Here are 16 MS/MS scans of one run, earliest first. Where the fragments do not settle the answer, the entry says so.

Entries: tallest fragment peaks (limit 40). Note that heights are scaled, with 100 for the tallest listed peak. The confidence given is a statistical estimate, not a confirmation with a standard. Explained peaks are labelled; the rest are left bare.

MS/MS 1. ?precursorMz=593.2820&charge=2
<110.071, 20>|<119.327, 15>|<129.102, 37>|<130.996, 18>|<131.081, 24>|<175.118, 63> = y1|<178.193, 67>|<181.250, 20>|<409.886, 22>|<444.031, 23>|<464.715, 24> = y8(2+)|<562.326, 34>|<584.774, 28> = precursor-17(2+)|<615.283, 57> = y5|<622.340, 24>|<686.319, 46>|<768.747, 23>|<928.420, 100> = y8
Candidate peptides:
- EKNQADPNNR (fairly high, 90%)
- SAVGNAAHTSDR (very low, 5%)
Calculated mass: 1184.5534 Da
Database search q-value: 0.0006
Organism: Homo sapiens
Precursor neutral mass: 1184.549 Da

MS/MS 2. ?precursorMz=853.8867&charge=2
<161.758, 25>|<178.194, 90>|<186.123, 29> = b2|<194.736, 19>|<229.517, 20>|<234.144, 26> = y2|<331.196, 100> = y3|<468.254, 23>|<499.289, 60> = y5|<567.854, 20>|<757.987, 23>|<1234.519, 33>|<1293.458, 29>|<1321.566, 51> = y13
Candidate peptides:
- GKAESSEDETSSPAPSK (fairly high, 90%)
Calculated mass: 1705.7643 Da
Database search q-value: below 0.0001
Organism: Homo sapiens
Precursor neutral mass: 1705.759 Da

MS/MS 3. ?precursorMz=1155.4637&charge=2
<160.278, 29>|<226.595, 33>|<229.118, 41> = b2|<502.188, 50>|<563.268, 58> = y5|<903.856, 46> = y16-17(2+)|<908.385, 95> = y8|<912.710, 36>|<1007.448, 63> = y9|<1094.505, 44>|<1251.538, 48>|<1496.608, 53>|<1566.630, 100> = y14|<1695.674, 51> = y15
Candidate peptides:
- VEEEQEADEEDVSEEEAESK (fairly high, 90%)
Calculated mass: 2308.9190 Da
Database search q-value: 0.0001
Organism: Homo sapiens
Precursor neutral mass: 2308.913 Da

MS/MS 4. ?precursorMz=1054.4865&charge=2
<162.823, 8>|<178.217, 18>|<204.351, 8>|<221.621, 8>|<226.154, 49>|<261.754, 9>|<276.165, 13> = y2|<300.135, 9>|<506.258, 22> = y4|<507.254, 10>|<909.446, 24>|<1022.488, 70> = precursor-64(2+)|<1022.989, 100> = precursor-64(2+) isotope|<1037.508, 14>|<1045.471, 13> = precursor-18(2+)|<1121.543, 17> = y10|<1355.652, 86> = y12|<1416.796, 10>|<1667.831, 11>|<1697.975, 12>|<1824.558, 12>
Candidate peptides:
- (pyro)-QDGPM(ox)PKPHSVSLNDTETR (low, 60%)
Precursor neutral mass: 2106.958 Da

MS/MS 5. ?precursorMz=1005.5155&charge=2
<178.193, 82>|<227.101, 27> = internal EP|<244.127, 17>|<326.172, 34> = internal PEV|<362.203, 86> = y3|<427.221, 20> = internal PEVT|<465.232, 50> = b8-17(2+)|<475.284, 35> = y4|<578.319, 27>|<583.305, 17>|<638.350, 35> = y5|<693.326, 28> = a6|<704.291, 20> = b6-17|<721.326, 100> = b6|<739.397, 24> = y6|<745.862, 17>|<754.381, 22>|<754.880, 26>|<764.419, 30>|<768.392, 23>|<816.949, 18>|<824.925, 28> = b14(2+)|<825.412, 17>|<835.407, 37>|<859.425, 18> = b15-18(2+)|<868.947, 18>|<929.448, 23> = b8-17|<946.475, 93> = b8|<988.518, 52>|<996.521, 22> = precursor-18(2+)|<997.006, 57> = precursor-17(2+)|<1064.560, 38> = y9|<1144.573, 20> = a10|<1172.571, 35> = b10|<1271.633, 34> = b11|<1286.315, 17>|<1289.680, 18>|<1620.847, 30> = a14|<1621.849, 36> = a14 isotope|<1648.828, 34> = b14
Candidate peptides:
- RASYNEPKPEVTYISQK (fairly high, 90%)
Calculated mass: 2009.0218 Da
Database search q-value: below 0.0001
Organism: Homo sapiens
Precursor neutral mass: 2009.016 Da

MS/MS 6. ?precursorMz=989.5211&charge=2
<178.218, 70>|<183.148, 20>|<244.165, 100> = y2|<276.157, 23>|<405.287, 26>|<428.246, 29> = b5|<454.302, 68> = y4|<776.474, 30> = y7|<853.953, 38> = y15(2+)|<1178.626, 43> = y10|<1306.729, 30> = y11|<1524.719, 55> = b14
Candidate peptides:
- GITGVEDKESWHGKPLPK (fairly high, 90%)
Calculated mass: 1977.0320 Da
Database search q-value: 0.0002
Organism: Homo sapiens
Precursor neutral mass: 1977.028 Da

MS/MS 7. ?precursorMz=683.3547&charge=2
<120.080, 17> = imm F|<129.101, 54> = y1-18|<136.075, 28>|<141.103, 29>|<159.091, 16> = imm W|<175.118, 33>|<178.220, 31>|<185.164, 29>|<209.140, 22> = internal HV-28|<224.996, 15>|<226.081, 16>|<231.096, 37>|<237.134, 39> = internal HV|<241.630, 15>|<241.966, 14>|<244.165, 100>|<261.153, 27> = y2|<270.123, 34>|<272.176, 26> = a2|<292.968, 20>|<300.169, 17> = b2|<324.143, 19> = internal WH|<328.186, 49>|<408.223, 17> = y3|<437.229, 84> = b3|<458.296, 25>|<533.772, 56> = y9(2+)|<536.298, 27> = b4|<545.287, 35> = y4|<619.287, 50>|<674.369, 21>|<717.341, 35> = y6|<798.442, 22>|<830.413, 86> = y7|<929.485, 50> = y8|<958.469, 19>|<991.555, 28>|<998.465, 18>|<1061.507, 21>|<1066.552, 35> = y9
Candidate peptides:
- IWHVIGDHFNK (high, 99%)
Calculated mass: 1364.6990 Da
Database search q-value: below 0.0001
Organism: Homo sapiens
Precursor neutral mass: 1364.695 Da

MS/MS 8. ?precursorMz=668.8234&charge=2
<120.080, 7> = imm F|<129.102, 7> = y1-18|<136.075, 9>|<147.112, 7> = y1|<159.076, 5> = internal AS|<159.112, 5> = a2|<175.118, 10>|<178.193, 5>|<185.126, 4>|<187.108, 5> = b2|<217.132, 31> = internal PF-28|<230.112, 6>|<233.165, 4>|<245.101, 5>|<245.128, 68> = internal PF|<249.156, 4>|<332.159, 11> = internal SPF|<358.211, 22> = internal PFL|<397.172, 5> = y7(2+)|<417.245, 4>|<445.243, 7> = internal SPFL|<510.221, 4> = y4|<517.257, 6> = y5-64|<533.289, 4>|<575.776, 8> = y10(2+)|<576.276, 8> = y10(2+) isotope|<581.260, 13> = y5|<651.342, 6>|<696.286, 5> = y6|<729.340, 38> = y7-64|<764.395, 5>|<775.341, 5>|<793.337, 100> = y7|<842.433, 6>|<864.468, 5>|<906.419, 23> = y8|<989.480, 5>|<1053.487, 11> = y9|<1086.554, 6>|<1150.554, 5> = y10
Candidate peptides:
- VSPFLPDASM(ox)EK (high, 99%)
Calculated mass: 1335.6381 Da
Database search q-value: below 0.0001
Organism: Homo sapiens
Precursor neutral mass: 1335.632 Da

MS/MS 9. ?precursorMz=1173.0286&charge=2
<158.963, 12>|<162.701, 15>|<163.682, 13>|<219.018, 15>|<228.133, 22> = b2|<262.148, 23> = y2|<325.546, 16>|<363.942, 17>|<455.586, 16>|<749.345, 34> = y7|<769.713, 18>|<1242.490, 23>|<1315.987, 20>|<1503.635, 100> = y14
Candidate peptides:
- VQISEVDAPPEGDQMPSSTDSR (low, 60%)
Precursor neutral mass: 2344.043 Da

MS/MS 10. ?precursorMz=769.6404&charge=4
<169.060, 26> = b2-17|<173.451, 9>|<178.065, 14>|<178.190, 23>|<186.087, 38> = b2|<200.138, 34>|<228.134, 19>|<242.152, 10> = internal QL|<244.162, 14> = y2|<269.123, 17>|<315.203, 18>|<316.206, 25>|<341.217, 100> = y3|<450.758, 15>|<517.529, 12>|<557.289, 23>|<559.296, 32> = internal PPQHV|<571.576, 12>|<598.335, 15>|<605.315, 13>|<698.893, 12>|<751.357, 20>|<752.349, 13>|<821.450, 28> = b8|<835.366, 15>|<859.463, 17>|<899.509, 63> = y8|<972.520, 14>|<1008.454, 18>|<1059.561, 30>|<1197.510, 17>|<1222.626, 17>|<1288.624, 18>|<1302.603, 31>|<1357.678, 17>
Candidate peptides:
- GQLEKPPAPNQAMVVAAAGDAC(cam)PPQHVPPK (low, 60%)
Precursor neutral mass: 3074.532 Da

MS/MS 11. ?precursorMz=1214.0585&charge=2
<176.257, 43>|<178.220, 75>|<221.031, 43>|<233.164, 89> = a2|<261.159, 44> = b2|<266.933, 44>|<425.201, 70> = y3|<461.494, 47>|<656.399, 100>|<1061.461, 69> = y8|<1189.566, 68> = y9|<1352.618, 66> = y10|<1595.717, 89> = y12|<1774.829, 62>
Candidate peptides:
- FLSQDQINEYKEC(cam)FSLYDK (fairly high, 90%)
Calculated mass: 2426.1100 Da
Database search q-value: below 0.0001
Organism: Homo sapiens
Precursor neutral mass: 2426.102 Da

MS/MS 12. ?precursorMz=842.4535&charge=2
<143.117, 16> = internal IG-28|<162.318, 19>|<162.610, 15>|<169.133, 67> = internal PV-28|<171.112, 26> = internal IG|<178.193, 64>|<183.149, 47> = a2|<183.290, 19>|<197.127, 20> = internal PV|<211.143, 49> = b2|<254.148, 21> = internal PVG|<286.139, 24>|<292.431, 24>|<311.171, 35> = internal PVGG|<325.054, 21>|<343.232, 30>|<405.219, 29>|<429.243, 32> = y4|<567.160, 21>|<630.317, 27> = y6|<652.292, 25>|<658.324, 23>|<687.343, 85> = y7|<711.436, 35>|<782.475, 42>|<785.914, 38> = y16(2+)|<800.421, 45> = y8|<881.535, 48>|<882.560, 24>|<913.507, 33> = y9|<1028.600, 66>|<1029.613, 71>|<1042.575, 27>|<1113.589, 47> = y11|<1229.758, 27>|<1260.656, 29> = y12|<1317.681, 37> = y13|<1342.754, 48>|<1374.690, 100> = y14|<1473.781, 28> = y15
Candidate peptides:
- LPVGGFAELIGSNGPQK (high, 99%)
Calculated mass: 1682.8992 Da
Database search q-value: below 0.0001
Organism: Homo sapiens
Precursor neutral mass: 1682.892 Da

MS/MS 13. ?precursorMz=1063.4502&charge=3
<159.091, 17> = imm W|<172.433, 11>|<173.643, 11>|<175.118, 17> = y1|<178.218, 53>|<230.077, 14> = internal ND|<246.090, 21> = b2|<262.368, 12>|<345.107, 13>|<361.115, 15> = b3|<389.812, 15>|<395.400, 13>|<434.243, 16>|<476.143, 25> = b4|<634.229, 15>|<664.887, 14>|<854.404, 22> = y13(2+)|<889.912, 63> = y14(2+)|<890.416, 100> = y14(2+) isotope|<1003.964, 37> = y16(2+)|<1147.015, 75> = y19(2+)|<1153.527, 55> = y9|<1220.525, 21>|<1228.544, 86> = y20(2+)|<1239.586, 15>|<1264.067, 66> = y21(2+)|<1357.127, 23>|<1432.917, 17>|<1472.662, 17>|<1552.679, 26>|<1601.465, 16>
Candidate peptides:
- MNDDWAYGNDIDARPWDFQAEEC(cam)TLR (fairly high, 90%)
Calculated mass: 3187.3400 Da
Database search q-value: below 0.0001
Organism: Homo sapiens
Precursor neutral mass: 3187.329 Da

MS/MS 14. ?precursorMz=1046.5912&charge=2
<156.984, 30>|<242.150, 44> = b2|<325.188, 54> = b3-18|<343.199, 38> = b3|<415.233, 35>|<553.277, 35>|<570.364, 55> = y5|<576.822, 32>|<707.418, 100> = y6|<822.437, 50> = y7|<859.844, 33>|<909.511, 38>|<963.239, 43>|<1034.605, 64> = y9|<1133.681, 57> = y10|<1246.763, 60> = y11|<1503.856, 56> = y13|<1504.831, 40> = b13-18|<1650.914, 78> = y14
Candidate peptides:
- IQTVFEQLVLVDHPNIVK (high, 99%)
Calculated mass: 2091.1728 Da
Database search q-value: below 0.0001
Organism: Homo sapiens
Precursor neutral mass: 2091.168 Da

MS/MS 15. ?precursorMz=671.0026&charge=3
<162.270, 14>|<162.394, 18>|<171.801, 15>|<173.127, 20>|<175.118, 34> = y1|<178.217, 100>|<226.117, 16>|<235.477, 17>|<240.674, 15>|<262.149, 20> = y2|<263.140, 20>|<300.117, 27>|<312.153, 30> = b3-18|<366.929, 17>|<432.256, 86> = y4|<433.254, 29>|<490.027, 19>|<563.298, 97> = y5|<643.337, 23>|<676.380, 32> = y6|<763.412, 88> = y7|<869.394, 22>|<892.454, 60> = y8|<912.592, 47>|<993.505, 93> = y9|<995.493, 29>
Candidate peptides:
- ESLAQTSSTITESLMGISR (fairly high, 90%)
Calculated mass: 2009.9939 Da
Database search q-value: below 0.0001
Organism: Homo sapiens
Precursor neutral mass: 2009.986 Da

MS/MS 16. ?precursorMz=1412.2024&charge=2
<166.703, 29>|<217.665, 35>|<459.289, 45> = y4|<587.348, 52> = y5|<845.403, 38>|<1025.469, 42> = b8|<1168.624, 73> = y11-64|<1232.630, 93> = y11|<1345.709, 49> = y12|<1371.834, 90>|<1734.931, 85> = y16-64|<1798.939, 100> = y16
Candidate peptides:
- VLLDNYC(cam)FPENLLGM(ox)QEAIQQAIK (low, 60%)
Precursor neutral mass: 2822.390 Da

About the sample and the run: Sample organism: Homo sapiens. Label-free quantitative proteomics of organelle (mitochondria)-enriched fractions of retinal pigment epithelium from human donor eyes, comparing donors without AMD (Minnesota Grading System stage 1) with donors with early AMD (stage 2). The aim is to find dysregulation of the RPE mitochondrial proteome during the transition from healthy aging to early AMD. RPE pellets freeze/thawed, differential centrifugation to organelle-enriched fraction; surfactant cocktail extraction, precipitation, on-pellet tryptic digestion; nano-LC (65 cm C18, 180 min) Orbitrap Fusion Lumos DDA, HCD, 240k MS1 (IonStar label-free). Recorded for this sample: material: retinal pigment epithelium, organelle-enriched fraction; clinical group: early AMD (Minnesota Grading System stage 2). The protease here was trypsin. Instrument for these spectra: Orbitrap Fusion Lumos.